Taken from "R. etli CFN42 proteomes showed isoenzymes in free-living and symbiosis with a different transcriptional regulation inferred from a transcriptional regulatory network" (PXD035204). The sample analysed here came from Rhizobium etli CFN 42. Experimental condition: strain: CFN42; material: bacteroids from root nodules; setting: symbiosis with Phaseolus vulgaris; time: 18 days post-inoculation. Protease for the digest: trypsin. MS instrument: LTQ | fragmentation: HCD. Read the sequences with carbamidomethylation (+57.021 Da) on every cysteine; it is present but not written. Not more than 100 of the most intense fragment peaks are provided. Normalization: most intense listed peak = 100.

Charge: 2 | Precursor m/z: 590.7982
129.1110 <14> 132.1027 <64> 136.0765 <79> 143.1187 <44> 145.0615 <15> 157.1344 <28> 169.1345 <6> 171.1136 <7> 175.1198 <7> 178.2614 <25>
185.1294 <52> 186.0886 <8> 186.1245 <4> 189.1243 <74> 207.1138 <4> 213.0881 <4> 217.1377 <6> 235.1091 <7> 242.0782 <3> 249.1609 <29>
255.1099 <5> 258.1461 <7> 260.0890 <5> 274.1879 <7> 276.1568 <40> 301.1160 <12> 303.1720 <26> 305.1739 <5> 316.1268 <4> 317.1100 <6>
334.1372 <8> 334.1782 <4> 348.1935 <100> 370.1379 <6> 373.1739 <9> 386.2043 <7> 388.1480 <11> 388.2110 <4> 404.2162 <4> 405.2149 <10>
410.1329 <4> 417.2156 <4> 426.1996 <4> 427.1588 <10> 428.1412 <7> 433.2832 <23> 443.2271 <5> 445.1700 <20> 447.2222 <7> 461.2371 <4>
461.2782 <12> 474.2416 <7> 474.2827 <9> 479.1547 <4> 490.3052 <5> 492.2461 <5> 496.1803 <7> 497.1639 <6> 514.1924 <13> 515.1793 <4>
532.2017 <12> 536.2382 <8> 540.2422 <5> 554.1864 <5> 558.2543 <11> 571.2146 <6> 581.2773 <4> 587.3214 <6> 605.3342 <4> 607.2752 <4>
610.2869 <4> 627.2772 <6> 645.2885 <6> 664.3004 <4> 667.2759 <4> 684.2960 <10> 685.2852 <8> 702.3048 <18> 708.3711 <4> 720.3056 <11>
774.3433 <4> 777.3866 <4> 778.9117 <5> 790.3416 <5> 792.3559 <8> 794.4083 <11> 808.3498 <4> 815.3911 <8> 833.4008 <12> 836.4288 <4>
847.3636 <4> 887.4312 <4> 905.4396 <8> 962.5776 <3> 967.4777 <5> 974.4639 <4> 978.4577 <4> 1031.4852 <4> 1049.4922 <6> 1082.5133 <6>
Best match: IAYIGSDGQSGI
Reliability: almost certain
Mods: none | Calculated mass: 1179.5772 Da | Intensity explained: 60% | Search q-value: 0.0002 | Protein match: Pyruvate kinase (pykA, Q2K4D8) | Taxon: Rhizobium etli | Precursor neutral mass: 1179.582 Da
Peak annotations: y(1) at 132.1027, y(2) at 189.1243, y(3) at 276.1568, y(4) at 404.2162, y(5) at 461.2371, y(9) at 833.4008, b(2) at 185.1294, b(3) at 348.1935, b(4) at 461.2782, b(6) at 605.3342, b(8) at 777.3866, b(9) at 905.4396, b(11) at 1049.4922, y(2)-H2O at 171.1136, y(3)-H2O at 258.1461, y(4)-H2O at 386.2043, y(5)-H2O at 443.2271, y(6)-H2O at 558.2543, y(7)-H2O at 645.2885, y(8)-H2O at 702.3048, y(9)-H2O at 815.3911, y(10)-H2O at 978.4577, b(6)-H2O at 587.3214, b(9)-H2O at 887.4312, b(10)-H2O at 974.4639, b(11)-H2O at 1031.4852, a(2) at 157.1344, a(4) at 433.2832, internal GS at 145.0615, internal GQ at 186.0886, internal AY-CO at 207.1138, internal AY at 235.1091, internal GSD-H2O at 242.0782, internal GSD at 260.0890, internal DGQ at 301.1160, internal GSDG at 317.1100, internal YIG at 334.1782, internal IGSD at 373.1739, internal SDGQ at 388.1480, internal AYIG at 405.2149, imm Y at 136.0765